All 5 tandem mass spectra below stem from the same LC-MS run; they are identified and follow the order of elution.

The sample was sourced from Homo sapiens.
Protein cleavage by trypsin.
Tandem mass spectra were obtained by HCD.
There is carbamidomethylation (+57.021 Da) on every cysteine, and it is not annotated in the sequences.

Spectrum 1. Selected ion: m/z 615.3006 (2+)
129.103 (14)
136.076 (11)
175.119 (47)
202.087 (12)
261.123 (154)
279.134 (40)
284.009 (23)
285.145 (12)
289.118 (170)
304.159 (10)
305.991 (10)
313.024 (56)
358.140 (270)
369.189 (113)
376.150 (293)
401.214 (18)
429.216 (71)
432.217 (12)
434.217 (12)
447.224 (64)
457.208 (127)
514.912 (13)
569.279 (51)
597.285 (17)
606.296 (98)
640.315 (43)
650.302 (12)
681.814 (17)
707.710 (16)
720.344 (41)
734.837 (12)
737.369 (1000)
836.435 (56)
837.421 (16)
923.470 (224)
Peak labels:
| m/z | ion |
|---|---|
| 175.119 | y1 +R |
| 304.159 | y2 +E |
| 432.217 | y3 +Q |
| 569.279 | y4 +H |
| 640.315 | y5 +A |
| 737.369 | y6 +P |
| 369.189 | y6(2+) |
| 836.435 | y7 +V |
| 923.470 | y8 +S |
| 720.344 | y6-NH3 |
| 289.118 | b2-H2O |
| 376.150 | b3-H2O |
| 279.134 | a2 |
| 606.296 | p-H2O(2+) |
| 434.217 | int PAHQ |
| 447.224 | int YSVP |
| 136.076 | imm(Y) |
Candidate sequences:
#1 (ac)-TYSVPAHQER: 0.99

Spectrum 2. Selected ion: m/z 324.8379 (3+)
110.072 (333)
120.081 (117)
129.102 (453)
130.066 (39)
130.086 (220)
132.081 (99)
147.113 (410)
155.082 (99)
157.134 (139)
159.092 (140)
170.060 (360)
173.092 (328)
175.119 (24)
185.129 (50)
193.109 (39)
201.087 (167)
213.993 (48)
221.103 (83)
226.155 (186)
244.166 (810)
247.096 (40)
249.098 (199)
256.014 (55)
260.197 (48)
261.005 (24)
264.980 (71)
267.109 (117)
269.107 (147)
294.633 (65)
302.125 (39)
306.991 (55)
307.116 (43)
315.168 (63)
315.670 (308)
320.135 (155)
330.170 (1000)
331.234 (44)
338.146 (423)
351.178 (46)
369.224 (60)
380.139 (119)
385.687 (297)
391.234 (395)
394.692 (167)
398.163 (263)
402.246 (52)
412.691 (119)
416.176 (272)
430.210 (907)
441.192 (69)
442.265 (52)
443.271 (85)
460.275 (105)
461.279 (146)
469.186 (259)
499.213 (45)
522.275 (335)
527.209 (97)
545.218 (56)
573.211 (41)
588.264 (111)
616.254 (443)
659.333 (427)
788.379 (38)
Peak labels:
| m/z | ion |
|---|---|
| 147.113 | y1 +K |
| 244.166 | y2 +P |
| 391.234 | y3 +F |
| 522.275 | y4 +M |
| 659.333 | y5 +H |
| 330.170 | y5(2+) |
| 788.379 | y6 +E |
| 394.692 | y6(2+) |
| 430.210 | y7(2+) +A |
| 185.129 | b2 +LA |
| 129.102 | y1-H2O |
| 130.086 | y1-NH3 |
| 226.155 | y2-H2O |
| 385.687 | y6-H2O(2+) |
| 157.134 | a2 |
| 173.092 | int AE-CO |
| 201.087 | int AE |
| 249.098 | int EH-H2O |
| 267.109 | int EH |
| 269.107 | int HM |
| 320.135 | int AEH-H2O |
| 338.146 | int AEH |
| 416.176 | int HMF |
| 469.186 | int AEHM |
| 545.218 | int EHMF |
| 110.072 | imm(H) |
| 120.081 | imm(F) |
Candidate sequences:
#1 LAEHMFPK: 0.99

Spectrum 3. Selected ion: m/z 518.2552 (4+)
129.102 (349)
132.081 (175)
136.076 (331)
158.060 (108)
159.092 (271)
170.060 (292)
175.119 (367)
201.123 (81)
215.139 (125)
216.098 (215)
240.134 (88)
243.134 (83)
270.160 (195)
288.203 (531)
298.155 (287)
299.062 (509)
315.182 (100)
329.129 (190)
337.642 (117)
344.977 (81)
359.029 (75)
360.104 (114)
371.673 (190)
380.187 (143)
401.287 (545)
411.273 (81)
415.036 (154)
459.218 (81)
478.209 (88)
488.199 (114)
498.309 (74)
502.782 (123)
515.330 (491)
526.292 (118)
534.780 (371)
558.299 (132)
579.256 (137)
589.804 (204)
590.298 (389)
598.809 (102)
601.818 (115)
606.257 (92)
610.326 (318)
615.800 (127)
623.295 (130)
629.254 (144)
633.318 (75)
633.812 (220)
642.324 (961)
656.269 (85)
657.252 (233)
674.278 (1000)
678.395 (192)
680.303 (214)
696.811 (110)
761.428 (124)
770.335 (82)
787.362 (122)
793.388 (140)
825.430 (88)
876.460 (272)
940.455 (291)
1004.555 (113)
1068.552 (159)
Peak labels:
| m/z | ion |
|---|---|
| 175.119 | y1 +R |
| 288.203 | y2 +I |
| 401.287 | y3 +I |
| 515.330 | y4 +N |
| 678.395 | y5 +Y |
| 825.430 | y6 +M(ox) |
| 940.455 | y7 +D |
| 1068.552 | y8 +K |
| 534.780 | y8(2+) |
| 598.809 | y9(2+) +Q |
| 642.324 | y10(2+) +S |
| 315.182 | b2 +WK |
| 674.278 | b5 +DED |
| 337.642 | b5(2+) |
| 787.362 | b6 +I |
| 623.295 | b10(2+) |
| 696.811 | b11(2+) +M(ox) |
| 498.309 | y4-NH3 |
| 761.428 | y6-CH4SO |
| 876.460 | y7-CH4SO |
| 1004.555 | y8-CH4SO |
| 502.782 | y8-CH4SO(2+) |
| 589.804 | y9-H2O(2+) |
| 590.298 | y9-NH3(2+) |
| 610.326 | y10-CH4SO(2+) |
| 633.318 | y10-H2O(2+) |
| 633.812 | y10-NH3(2+) |
| 298.155 | b2-NH3 |
| 656.269 | b5-H2O |
| 657.252 | b5-NH3 |
| 329.129 | b5-NH3(2+) |
| 770.335 | b6-NH3 |
| 201.123 | int IS |
| 216.098 | int SQ |
| 360.104 | int DED |
| 459.218 | int SQKD |
| 488.199 | int KDED |
| 136.076 | imm(Y) |
| 159.092 | imm(W) |
Candidate sequences:
#1 WKDEDISQKDM(ox)YNIIR: 0.99

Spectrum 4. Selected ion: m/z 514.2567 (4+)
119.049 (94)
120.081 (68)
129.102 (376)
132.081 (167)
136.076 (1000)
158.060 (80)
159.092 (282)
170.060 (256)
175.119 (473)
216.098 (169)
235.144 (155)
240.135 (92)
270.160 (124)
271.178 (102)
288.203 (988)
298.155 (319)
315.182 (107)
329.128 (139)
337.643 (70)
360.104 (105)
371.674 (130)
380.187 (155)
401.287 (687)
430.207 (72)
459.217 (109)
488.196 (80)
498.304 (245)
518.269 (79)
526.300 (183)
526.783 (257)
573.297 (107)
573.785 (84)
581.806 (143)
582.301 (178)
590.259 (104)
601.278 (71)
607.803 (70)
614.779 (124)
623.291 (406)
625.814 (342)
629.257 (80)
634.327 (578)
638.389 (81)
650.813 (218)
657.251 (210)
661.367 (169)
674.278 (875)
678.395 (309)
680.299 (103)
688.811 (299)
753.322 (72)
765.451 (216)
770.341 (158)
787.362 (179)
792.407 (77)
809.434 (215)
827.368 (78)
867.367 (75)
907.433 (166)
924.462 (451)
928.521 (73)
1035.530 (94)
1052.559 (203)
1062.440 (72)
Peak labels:
| m/z | ion |
|---|---|
| 175.119 | y1 +R |
| 288.203 | y2 +I |
| 401.287 | y3 +I |
| 678.395 | y5 +YN |
| 809.434 | y6 +M |
| 924.462 | y7 +D |
| 1052.559 | y8 +K |
| 526.783 | y8(2+) |
| 634.327 | y10(2+) +SQ |
| 315.182 | b2 +WK |
| 430.207 | b3 +D |
| 674.278 | b5 +ED |
| 337.643 | b5(2+) |
| 787.362 | b6 +I |
| 623.291 | b10(2+) |
| 688.811 | b11(2+) +M |
| 770.341 | b12(2+) +Y |
| 827.368 | b13(2+) +N |
| 271.178 | y2-NH3 |
| 498.304 | y4-NH3 |
| 661.367 | y5-NH3 |
| 792.407 | y6-NH3 |
| 907.433 | y7-NH3 |
| 1035.530 | y8-NH3 |
| 518.269 | y8-NH3(2+) |
| 581.806 | y9-H2O(2+) |
| 582.301 | y9-NH3(2+) |
| 625.814 | y10-NH3(2+) |
| 298.155 | b2-NH3 |
| 657.251 | b5-NH3 |
| 329.128 | b5-NH3(2+) |
| 614.779 | b10-NH3(2+) |
| 680.299 | b11-NH3(2+) |
| 216.098 | int SQ |
| 360.104 | int DED |
| 459.217 | int SQKD |
| 488.196 | int KDED |
| 136.076 | imm(Y) |
| 159.092 | imm(W) |
Candidate sequences:
#1 WKDEDISQKDMYNIIR: 0.98

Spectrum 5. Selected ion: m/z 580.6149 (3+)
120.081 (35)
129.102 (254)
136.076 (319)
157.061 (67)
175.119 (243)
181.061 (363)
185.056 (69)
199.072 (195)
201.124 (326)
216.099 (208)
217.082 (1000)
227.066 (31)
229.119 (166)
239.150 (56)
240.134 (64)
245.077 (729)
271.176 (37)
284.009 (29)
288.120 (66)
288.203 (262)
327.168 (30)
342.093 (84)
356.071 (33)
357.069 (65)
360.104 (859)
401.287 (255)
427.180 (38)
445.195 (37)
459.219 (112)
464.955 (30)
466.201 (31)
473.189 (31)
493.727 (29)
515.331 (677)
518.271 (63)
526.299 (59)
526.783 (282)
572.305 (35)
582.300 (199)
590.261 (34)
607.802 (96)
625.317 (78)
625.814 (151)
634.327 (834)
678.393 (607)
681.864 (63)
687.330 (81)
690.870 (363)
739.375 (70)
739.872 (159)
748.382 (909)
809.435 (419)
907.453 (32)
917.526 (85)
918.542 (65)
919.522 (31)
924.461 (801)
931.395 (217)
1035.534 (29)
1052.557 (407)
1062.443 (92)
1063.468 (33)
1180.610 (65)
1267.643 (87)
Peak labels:
| m/z | ion |
|---|---|
| 175.119 | y1 +R |
| 288.203 | y2 +I |
| 401.287 | y3 +I |
| 515.331 | y4 +N |
| 678.393 | y5 +Y |
| 809.435 | y6 +M |
| 924.461 | y7 +D |
| 1052.557 | y8 +K |
| 526.783 | y8(2+) |
| 1180.610 | y9 +Q |
| 1267.643 | y10 +S |
| 634.327 | y10(2+) |
| 690.870 | y11(2+) +I |
| 748.382 | y12(2+) +D |
| 245.077 | b2 +DE |
| 360.104 | b3 +D |
| 473.189 | b4 +I |
| 931.395 | b8 |
| 466.201 | b8(2+) |
| 1062.443 | b9 +M |
| 271.176 | y2-NH3 |
| 1035.534 | y8-NH3 |
| 518.271 | y8-NH3(2+) |
| 582.300 | y9-NH3(2+) |
| 625.317 | y10-H2O(2+) |
| 625.814 | y10-NH3(2+) |
| 681.864 | y11-H2O(2+) |
| 739.375 | y12-H2O(2+) |
| 739.872 | y12-NH3(2+) |
| 227.066 | b2-H2O |
| 342.093 | b3-H2O |
| 217.082 | a2 |
| 445.195 | a4 |
| 201.124 | int IS |
| 216.099 | int SQ |
| 229.119 | int DI |
| 459.219 | int SQKD |
| 136.076 | imm(Y) |
Candidate sequences:
#1 DEDISQKDMYNIIR: 0.99